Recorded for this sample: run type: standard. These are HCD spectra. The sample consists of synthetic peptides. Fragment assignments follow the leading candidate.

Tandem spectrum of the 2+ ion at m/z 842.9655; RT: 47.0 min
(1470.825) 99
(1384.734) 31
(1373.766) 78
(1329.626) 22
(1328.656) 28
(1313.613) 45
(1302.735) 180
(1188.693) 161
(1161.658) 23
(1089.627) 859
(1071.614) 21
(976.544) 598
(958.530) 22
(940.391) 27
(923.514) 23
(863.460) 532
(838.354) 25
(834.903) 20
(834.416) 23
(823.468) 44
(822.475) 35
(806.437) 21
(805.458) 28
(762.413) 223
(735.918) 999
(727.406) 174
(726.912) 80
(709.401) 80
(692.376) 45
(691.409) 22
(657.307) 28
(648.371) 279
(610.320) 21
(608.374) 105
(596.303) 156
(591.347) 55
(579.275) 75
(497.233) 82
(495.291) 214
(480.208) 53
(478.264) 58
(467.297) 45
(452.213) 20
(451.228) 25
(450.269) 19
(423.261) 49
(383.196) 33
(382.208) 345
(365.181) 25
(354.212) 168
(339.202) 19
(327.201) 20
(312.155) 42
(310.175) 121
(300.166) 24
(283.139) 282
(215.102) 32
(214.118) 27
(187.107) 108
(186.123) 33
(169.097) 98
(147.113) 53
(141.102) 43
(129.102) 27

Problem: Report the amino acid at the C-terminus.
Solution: The residue is lysine (K).

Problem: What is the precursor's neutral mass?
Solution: 1683.916 Da, the result of (m/z minus 1.00728) times 2.

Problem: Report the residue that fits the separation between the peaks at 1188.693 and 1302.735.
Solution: Gap: 114.042 | Match: asparagine (N) | Residue mass: 114.043

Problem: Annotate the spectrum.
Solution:
| m/z | ion |
|---|---|
| 147.11 | y1+ +K |
| 310.18 | y2+ +Y |
| 423.26 | y3+ +L |
| 648.37 | y5+ +PQ |
| 762.41 | y6+ +N |
| 863.46 | y7+ +T |
| 976.54 | y8+ +L |
| 1089.63 | y9+ +L |
| 1188.69 | y10+ +V |
| 1302.74 | y11+ +N |
| 1373.77 | y12+ +A |
| 1470.83 | y13+ +P |
| 735.92 | y13++ |
| 215.10 | b2+ +DV |
| 312.16 | b3+ +P |
| 383.20 | b4+ +A |
| 497.23 | b5+ +N |
| 596.30 | b6+ +V |
| 822.48 | b8+ +LL |
| 923.51 | b9+ +T |
| 129.10 | y1-H2O+ |
| 958.53 | y8-H2O+ |
| 1071.61 | y9-H2O+ |
| 726.91 | y13-H2O++ |
| 727.41 | y13-NH3++ |
| 365.18 | b4-H2O+ |
| 480.21 | b5-NH3+ |
| 579.28 | b6-NH3+ |
| 187.11 | a2+ |
| 141.10 | int. PA-CO |
| 169.10 | int. PA |
| 186.12 | int. NV-CO |
| 214.12 | int. NV |
| 283.14 | int. PAN |
| 327.20 | int. NVL |
| 339.20 | int. PQL |
| 382.21 | int. VPAN |
| 495.29 | int. PANVL |
| 608.37 | int. PANVLL |

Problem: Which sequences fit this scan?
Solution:
1) DVPANVLLTNPQLYK, confident, 99%

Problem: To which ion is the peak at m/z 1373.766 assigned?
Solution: Ion y12+ is the peak at m/z 1373.766: the last 12 residues (ANVLLTNPQLYK), charge 1+.

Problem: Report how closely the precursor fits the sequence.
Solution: By calculation the m/z is 842.9671, which means an error of -1.9 ppm.

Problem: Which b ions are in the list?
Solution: b2, b3, b4, b5, b6, b8 and b9.

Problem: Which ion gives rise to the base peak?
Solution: Peak m/z 735.918 -> y13++: the last 13 residues (PANVLLTNPQLYK), charge 2+.